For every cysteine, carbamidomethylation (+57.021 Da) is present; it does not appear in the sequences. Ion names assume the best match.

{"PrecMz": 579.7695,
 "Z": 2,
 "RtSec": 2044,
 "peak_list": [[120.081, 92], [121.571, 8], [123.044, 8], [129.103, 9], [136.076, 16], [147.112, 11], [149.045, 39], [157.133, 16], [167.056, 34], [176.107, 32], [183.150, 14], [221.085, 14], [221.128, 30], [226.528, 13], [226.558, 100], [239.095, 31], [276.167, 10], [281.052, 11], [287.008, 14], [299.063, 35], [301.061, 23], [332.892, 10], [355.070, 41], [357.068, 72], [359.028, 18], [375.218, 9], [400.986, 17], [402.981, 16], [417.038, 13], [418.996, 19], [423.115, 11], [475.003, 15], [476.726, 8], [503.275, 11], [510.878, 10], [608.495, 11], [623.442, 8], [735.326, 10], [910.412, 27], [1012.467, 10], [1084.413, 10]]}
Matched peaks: 120.08 -> imm. F | 129.10 -> y1-H2O | 136.08 -> imm. Y | 147.11 -> y1 | 221.13 -> a2 | 375.22 -> y3 | 503.28 -> y4 | 910.41 -> y7
Likeliest peptide: FTDYEQIDK
Confidence: near certain, 98%
Formula: C52H75N11O19; Calculated monoisotopic mass: 1157.5241 Da; Precursor mass error: +0.3 ppm; Matched intensity: 23%; Backbone bonds with an ion: 4 of 8; From protein: Elongation factor Tu (FOMPIDRAFT_1022100, S8G0Q5); Observed mass: 1157.524 Da

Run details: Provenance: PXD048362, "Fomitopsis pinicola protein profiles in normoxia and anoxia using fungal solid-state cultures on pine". Origin (species): Fomitopsis pinicola. Digestion: trypsin. Data acquired on Orbitrap Exploris 480.